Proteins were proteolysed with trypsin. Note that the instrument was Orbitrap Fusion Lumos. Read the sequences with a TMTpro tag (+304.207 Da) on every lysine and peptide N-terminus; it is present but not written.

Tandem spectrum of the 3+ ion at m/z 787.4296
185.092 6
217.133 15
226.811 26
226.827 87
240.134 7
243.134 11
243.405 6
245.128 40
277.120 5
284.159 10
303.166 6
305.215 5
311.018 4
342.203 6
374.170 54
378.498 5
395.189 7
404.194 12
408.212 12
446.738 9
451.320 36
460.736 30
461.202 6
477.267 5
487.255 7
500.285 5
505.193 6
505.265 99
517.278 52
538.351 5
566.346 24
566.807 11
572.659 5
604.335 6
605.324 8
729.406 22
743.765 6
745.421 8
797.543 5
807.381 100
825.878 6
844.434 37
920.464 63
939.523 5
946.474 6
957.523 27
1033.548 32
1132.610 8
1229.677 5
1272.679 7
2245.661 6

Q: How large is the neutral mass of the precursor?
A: Neutral mass = 3 × (m/z − 1.00728) = 2359.267 Da.

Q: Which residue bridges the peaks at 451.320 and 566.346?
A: Between the peaks lies a gap of 115.026, matching aspartate (D), for which the residue mass is 115.027.

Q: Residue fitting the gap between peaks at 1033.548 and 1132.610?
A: The interval measures 99.062 and matches valine (V), residue mass 99.068.

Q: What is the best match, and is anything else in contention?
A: GDGASDIIVASLLDYDK
ID confidence: secure

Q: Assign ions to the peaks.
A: [(451.320, "y1"), (566.346, "y2"), (729.406, "y3"), (844.434, "y4"), (957.523, "y5"), (477.267, "b2"), (605.324, "b4"), (807.381, "b6"), (920.464, "b7"), (1033.548, "b8"), (1132.610, "b9"), (939.523, "y5-H2O"), (1272.679, "b11-H2O"), (342.203, "int. DII"), (505.265, "int. LLDY"), (305.215, "whole tag")]

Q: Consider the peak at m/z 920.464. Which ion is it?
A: The peak at m/z 920.464 is assigned to b7, which represents the first 7 residues (GDGASDI), charge 1+.